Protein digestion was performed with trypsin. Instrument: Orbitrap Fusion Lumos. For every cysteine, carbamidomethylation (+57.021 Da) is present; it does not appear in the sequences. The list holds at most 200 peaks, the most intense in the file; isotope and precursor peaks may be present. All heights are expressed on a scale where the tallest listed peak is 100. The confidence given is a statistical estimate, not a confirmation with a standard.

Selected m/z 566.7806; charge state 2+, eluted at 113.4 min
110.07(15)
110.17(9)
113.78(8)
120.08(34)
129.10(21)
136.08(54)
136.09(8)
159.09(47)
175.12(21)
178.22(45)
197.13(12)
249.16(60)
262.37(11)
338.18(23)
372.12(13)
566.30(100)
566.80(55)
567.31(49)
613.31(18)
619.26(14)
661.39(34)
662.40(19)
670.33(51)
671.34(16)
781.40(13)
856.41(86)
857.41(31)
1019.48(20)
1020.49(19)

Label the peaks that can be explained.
[(175.12, "y1"), (613.31, "y5"), (670.33, "y6"), (856.41, "y7"), (249.16, "a2"), (120.08, "immonium F"), (136.08, "immonium Y"), (159.09, "immonium W"), (671.34, "y6 13C"), (857.41, "y7 13C")]

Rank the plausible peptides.
LYWGFFSGR
Confidence: 99%
Not ruled out: none